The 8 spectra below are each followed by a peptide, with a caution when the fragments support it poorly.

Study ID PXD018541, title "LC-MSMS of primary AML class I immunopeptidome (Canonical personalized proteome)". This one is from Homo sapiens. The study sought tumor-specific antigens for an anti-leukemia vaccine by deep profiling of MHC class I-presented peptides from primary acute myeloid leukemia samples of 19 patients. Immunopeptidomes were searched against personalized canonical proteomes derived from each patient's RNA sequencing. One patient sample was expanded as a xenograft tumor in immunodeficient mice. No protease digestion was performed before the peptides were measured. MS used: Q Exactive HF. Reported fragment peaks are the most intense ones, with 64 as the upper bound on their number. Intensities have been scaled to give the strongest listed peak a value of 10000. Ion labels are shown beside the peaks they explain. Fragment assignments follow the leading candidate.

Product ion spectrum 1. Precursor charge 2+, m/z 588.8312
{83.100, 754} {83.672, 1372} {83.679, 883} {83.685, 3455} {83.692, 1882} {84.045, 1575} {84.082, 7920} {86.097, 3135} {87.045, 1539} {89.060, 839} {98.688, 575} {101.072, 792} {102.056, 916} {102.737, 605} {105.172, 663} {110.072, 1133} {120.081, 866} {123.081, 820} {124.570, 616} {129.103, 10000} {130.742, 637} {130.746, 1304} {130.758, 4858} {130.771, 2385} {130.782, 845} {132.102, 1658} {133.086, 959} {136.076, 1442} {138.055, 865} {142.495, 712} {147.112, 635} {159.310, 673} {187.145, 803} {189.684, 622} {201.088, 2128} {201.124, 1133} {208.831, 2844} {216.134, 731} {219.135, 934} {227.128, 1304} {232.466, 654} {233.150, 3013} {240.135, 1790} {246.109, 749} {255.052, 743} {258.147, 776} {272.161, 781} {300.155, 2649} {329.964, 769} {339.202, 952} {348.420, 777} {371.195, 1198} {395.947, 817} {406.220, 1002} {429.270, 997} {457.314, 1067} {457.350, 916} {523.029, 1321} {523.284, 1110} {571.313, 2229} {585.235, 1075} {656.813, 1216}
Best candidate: no peptide assigned

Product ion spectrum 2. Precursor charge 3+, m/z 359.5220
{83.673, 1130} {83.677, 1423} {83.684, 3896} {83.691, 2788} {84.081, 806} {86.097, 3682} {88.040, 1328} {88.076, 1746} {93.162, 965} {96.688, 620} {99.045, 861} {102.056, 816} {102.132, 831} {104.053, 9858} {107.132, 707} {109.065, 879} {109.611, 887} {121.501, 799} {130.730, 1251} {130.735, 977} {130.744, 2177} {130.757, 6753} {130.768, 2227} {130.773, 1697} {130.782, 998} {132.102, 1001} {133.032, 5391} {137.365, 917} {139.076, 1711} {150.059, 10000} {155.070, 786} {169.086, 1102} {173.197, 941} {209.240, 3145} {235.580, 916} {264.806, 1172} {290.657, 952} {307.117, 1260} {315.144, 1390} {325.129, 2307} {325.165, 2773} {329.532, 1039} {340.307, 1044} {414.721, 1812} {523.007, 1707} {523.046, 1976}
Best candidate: none found

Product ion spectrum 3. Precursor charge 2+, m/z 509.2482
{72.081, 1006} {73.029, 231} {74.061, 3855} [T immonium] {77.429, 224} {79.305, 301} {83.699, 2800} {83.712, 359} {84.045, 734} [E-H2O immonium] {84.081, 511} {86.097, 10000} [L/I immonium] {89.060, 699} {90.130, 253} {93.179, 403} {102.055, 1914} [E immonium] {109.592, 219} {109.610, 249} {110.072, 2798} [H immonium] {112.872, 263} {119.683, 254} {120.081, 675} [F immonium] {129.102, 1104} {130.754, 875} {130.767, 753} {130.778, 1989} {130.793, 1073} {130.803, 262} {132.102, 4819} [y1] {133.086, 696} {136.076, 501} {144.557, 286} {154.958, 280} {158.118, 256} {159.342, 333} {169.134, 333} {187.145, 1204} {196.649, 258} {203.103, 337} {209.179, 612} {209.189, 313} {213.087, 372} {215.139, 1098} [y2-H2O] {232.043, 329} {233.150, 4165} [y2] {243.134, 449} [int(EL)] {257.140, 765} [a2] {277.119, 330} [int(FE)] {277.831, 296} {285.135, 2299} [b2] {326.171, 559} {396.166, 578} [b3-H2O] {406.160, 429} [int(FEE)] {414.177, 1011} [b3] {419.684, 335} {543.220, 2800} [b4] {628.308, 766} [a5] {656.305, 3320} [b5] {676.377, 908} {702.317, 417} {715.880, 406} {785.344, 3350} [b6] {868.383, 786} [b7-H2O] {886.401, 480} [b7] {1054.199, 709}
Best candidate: HFEELETI - 0.95
Chemical formula: C46H68N10O16
Intensity explained: 67%

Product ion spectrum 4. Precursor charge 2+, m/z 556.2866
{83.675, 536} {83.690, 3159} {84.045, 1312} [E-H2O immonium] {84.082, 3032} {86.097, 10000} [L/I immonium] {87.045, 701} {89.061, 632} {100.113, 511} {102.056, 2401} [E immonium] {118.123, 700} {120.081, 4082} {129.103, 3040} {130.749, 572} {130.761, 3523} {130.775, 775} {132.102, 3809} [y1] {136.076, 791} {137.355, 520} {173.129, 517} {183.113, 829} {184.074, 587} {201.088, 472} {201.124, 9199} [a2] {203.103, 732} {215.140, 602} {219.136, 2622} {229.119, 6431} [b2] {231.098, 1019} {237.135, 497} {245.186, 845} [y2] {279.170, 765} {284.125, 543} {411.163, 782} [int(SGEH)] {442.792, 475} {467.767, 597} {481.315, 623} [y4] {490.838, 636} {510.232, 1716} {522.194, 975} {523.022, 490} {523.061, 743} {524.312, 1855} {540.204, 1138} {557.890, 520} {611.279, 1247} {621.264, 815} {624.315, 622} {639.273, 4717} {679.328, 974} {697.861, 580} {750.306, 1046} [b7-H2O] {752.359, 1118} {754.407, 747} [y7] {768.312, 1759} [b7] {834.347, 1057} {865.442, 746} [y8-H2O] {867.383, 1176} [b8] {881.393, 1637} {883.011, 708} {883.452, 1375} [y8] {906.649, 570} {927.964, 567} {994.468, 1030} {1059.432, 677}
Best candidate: VEESGEHVIL - 0.95
Chemical formula: C48H78N12O18
Intensity explained: 42%
Organism: Homo sapiens

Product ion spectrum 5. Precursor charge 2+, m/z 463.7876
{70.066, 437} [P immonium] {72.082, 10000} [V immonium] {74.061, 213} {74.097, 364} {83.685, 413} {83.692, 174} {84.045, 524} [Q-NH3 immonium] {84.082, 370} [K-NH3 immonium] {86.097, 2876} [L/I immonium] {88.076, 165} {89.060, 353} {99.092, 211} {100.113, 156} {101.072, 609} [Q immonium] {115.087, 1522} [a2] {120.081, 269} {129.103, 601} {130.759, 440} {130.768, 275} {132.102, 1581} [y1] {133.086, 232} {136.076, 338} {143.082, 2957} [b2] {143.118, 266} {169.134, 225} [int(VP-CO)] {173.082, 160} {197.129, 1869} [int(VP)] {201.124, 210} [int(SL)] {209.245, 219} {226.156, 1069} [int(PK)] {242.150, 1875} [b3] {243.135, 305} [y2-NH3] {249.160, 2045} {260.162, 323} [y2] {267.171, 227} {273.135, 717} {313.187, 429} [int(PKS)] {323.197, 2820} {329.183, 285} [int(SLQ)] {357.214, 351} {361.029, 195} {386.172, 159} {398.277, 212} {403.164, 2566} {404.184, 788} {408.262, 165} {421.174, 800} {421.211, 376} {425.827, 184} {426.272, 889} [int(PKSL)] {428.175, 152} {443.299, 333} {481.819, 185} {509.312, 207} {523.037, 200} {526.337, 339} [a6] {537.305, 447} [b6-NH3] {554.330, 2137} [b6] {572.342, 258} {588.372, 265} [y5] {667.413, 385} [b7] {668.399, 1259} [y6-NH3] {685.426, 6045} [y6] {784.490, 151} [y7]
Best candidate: AAVPKSLQL - 0.90
Chemical formula: C42H75N11O12
Intensity explained: 69%
Organism: Homo sapiens

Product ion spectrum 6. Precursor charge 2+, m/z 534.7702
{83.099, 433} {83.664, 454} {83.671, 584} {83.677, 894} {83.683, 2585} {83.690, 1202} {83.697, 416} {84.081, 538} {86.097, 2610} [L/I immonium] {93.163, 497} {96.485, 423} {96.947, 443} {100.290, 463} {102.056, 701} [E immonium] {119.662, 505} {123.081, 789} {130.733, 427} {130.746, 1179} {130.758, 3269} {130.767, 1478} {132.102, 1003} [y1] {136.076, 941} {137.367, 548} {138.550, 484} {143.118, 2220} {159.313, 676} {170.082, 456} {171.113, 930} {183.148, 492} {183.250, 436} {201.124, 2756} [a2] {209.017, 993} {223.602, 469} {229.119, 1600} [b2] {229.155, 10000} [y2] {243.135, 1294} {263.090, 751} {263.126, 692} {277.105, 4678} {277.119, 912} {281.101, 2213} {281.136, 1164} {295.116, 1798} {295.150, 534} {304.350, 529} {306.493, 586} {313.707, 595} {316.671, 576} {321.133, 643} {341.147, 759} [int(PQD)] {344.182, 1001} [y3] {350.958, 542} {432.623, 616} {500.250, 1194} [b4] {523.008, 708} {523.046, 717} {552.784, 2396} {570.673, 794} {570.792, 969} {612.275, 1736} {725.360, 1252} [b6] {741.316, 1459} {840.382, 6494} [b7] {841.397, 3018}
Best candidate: VEDRPQDPL - 0.85
Chemical formula: C45H73N13O17
Intensity explained: 35%
Organism: Homo sapiens

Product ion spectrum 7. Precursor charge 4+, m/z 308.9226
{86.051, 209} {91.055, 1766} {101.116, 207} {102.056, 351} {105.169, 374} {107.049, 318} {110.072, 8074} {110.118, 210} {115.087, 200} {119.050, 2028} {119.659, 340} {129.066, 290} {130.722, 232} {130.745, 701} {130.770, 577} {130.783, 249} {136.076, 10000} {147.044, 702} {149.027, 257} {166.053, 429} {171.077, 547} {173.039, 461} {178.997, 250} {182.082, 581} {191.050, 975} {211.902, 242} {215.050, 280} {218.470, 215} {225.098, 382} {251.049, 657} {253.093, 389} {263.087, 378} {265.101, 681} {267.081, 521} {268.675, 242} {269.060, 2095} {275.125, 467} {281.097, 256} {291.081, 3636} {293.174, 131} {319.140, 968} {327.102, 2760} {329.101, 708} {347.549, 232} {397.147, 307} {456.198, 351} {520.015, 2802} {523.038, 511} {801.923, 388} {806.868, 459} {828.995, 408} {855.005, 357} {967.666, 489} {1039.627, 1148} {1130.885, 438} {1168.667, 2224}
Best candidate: unassigned

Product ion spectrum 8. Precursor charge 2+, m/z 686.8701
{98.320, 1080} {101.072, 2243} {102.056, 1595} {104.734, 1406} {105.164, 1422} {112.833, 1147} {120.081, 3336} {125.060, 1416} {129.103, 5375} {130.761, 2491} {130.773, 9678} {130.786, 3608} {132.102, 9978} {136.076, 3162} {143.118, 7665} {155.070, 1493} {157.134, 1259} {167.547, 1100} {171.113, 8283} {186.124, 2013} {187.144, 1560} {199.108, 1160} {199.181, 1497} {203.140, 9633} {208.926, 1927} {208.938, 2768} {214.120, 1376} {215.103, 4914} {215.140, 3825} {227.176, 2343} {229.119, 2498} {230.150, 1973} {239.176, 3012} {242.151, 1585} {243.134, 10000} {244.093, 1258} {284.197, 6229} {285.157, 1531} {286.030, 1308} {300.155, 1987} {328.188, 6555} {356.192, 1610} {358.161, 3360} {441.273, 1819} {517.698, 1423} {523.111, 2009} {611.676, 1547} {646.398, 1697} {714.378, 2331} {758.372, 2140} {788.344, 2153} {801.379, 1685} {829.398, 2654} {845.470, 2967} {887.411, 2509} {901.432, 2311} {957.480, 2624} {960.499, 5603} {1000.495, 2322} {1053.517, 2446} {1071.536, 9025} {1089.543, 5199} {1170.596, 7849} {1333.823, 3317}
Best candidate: unidentified